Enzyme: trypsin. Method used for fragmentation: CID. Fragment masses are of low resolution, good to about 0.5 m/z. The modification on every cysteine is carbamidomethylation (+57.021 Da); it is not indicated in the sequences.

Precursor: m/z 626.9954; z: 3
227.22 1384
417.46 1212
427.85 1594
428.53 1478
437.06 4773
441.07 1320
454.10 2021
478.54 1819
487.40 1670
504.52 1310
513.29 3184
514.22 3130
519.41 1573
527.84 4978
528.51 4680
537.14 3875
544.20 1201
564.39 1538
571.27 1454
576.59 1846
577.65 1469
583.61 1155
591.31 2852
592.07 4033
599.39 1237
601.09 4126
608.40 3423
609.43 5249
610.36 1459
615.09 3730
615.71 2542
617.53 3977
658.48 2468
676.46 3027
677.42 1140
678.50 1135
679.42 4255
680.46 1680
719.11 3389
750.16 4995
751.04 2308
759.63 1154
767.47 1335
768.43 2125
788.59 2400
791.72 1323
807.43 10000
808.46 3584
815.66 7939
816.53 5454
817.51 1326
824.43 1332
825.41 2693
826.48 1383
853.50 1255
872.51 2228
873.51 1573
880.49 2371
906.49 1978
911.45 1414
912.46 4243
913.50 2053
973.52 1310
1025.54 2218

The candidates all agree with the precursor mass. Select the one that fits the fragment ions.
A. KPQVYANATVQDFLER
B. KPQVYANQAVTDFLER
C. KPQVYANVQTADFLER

The answer is KPQVYANATVQDFLER, option A. Matched b and y ions per candidate: 16 for A, 7 for B and 8 for C.

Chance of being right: 0.99
Marked peaks: 807.43 = y6, 437.06 = b8 2+, 679.42 = y5, 601.09 = b11 2+, 537.14 = b10 2+, 808.46 = y6 isotope, 658.48 = b12 2+, 788.59 = b14 2+, 872.51 = b8, 906.49 = y7, 680.46 = y5 isotope, 487.40 = b9 2+, 427.85 = b8-H2O 2+, 873.51 = b8 isotope, 564.39 = y4, 227.22 = b4 2+, 504.52 = y8 2+, 973.52 = b9, 599.39 = b5-NH3